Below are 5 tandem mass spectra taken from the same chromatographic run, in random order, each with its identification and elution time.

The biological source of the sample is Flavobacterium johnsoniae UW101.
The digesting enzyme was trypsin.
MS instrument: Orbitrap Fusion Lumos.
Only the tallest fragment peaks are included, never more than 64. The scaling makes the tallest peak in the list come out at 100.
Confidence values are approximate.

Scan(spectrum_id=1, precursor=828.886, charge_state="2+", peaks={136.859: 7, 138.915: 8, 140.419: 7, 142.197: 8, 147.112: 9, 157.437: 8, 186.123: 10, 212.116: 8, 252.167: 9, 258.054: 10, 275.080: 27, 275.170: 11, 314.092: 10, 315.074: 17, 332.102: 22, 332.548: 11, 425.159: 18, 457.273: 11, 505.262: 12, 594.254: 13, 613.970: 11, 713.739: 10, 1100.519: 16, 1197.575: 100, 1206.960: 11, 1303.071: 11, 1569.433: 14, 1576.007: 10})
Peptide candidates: {"C[Carbamidomethyl]NGKPFYADVETAGK": 0.99}
Annotated peaks: 147.112 y1; 275.170 y3; 505.262 y5; 1100.519 y10; 1197.575 y11; 275.080 b2; 332.102 b3; 186.123 y2-H2O; 258.054 b2-NH3; 314.092 b3-H2O; 315.074 b3-NH3; 594.254 PFYAD internal
RT: 28.5 min

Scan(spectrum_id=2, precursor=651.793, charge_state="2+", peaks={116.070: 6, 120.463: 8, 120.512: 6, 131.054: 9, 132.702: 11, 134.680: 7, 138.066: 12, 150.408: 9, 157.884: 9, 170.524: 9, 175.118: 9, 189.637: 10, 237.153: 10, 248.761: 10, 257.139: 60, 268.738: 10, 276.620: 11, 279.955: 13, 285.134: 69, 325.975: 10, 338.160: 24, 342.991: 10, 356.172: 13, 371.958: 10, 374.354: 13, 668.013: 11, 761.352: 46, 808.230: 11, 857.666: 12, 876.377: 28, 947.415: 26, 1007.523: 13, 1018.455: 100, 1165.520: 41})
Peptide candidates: {"HFAAN[Deamidated]NQETNR": 0.90}
Annotated peaks: 175.118 y1; 761.352 y6; 876.377 y7; 947.415 y8; 1018.455 y9; 1165.520 y10; 285.134 b2; 356.172 b3; 338.160 b3-H2O; 257.139 a2
RT: 19.2 min

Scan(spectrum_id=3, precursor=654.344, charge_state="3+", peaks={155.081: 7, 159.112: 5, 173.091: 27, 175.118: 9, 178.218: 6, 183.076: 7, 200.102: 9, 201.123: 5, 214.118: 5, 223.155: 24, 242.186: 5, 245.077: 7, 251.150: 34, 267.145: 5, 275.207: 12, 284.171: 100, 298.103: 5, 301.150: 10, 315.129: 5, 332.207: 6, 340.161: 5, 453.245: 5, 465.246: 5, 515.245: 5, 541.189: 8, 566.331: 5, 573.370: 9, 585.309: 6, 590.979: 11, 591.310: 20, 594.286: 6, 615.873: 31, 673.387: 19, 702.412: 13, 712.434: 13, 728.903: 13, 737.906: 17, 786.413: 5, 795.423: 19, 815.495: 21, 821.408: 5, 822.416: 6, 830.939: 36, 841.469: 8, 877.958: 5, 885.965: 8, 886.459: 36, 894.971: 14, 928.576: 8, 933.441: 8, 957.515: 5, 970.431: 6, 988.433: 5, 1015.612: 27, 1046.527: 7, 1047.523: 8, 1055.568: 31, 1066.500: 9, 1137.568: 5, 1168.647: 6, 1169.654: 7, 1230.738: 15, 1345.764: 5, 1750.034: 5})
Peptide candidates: {"TAQADEN[Deamidated]SKSIIENALKK": 0.99}
Annotated peaks: 275.207 y2; 573.370 y5; 702.412 y6; 815.495 y7; 928.576 y8; 1015.612 y9; 1230.738 y11; 615.873 y11 2+; 1345.764 y12; 673.387 y12 2+; 737.906 y13 2+; 795.423 y14 2+; 830.939 y15 2+; 894.971 y16 2+; 173.091 b2; 301.150 b3; 728.903 y13-H2O 2+; 786.413 y14-H2O 2+; 885.965 y16-H2O 2+; 886.459 y16-NH3 2+; 155.081 b2-H2O; 200.102 AQ internal; 201.123 SI internal; 242.186 LK internal; 245.077 DE internal; 315.129 QAD internal
RT: 31.6 min

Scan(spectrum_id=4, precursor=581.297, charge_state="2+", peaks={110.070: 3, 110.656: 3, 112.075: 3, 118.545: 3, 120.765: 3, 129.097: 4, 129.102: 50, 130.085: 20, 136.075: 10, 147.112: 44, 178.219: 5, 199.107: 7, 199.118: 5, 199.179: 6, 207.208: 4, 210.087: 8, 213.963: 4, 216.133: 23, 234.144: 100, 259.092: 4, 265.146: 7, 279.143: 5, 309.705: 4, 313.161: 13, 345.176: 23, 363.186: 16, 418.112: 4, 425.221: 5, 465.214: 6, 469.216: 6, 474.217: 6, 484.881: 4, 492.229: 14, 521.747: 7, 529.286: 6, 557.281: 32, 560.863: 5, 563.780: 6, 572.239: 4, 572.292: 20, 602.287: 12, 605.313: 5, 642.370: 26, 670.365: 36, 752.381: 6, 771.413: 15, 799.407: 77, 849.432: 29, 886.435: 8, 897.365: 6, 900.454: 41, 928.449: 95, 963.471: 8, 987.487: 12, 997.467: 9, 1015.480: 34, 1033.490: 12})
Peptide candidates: {"[Acetyl]-RNPFIEESK": 0.90}
Annotated peaks: 147.112 y1; 234.144 y2; 363.186 y3; 492.229 y4; 605.313 y5; 752.381 y6; 849.432 y7; 425.221 y7 2+; 963.471 y8; 199.118 b1; 313.161 b2; 557.281 b4; 279.143 b4 2+; 670.365 b5; 799.407 b6; 928.449 b7; 1015.480 b8; 129.102 y1-H2O; 130.085 y1-NH3; 216.133 y2-H2O; 345.176 y3-H2O; 474.217 y4-H2O; 997.467 b8-H2O; 529.286 a4; 642.370 a5; 771.413 a6; 900.454 a7; 987.487 a8; 572.292 p-H2O 2+; 259.092 EE internal
RT: 28.2 min

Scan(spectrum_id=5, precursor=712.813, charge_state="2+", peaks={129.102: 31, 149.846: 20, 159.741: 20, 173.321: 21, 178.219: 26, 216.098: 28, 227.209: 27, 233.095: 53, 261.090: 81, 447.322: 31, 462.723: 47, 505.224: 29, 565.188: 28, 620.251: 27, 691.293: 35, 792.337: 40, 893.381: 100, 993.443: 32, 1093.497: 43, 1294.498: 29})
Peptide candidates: {"MEATVTTAN[Deamidated]NDEK": 0.95}
Annotated peaks: 505.224 y4; 620.251 y5; 691.293 y6; 792.337 y7; 893.381 y8; 1093.497 y10; 261.090 b2; 129.102 y1-H2O; 233.095 a2
RT: 23.9 min